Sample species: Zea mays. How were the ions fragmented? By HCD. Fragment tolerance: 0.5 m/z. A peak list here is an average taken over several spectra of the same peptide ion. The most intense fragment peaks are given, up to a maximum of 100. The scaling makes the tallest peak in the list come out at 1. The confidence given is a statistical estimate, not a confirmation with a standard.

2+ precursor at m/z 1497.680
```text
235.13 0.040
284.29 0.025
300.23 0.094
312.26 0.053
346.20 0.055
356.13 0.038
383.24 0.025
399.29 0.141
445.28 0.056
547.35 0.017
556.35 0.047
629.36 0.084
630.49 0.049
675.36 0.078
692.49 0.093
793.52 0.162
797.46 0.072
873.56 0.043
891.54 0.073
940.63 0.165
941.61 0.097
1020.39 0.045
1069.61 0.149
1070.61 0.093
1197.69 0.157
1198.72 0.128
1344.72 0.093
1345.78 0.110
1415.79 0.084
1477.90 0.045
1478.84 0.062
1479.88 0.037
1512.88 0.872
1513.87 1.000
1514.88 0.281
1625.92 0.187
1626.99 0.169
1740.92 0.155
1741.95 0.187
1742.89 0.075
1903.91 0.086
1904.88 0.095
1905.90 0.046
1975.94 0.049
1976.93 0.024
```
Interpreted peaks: 300.23 b3-H2O; 399.29 b4-H2O or y3-NH3; 629.36 b6-H2O; 675.36 y5-NH3; 692.49 y5; 793.52 y6; 873.56 b8-H2O; 891.54 b8; 940.63 y7; 941.61 y7 iso1; 1020.39 b9; 1069.61 y8; 1070.61 y8 iso1; 1197.69 y9; 1198.72 y9 iso1; 1344.72 y10; 1415.79 y11; 1512.88 y12; 1513.87 y12 iso1; 1625.92 y13; 1626.99 y13 iso1; 1740.92 y14; 1741.95 y14 iso1; 1903.91 y15; 1904.88 y15 iso1
Peptide call: TDTVTEDEEAYDLPAFQEFTFEQLR, probability 99%
Matched intensity: 79% | Stretches of unproven order: T1-E8, F21-R25